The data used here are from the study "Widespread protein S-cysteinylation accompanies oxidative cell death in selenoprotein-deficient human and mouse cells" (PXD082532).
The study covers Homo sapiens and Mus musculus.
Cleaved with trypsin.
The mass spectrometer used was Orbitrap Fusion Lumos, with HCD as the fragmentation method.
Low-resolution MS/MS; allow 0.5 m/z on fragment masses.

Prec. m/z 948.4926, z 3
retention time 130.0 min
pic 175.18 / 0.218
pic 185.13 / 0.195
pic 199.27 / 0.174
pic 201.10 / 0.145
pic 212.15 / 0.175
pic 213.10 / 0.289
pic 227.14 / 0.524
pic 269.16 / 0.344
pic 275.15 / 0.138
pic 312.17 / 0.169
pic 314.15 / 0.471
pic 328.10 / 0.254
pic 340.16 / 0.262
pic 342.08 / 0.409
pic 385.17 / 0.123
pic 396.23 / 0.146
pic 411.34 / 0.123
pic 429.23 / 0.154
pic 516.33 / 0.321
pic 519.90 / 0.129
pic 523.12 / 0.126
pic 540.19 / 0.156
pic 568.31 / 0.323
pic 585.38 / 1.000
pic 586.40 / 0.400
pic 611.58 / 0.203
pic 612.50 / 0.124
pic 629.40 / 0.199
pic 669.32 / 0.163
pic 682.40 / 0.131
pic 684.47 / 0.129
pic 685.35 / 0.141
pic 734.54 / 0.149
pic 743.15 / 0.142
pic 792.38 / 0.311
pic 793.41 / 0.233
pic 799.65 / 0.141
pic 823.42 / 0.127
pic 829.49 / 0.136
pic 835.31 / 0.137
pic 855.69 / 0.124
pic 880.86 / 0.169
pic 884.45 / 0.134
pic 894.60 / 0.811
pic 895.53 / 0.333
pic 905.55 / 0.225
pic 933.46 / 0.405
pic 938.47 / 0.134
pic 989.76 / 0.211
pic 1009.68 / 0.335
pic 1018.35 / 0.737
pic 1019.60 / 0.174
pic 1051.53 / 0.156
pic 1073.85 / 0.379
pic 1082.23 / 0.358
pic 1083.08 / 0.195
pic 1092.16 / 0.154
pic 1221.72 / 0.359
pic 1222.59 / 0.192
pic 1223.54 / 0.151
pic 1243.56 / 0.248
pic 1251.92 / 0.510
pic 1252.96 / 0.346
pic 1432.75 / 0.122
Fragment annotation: 275.15 y2 | 516.33 y4 | 629.40 y5 | 792.38 y6 | 905.55 y7 | 933.46 y15²⁺ | 989.76 y16²⁺ | 1018.35 y17²⁺ | 1082.23 y18²⁺ | 1251.92 y21²⁺ | 342.08 b2 | 568.31 b4 | 385.17 y3-H2O | 201.10 a1 | 314.15 a2 | 540.19 a4
Hits:
- C(+125.05)LPEIQGIFDRDPDTLLYLLQQK (confidence 0.99)
Modifications: N-ethylmaleimide on C1
Molecular formula: C129H203N31O39S
Precursor error: -0.5 ppm
Intensity explained: 31%
Bonds covered: 11 of 22
Protein match: Nuclear receptor-binding factor 2 (NRBF2, Q96F24)
Taxon: Homo sapiens
Precursor neutral mass: 2842.456 Da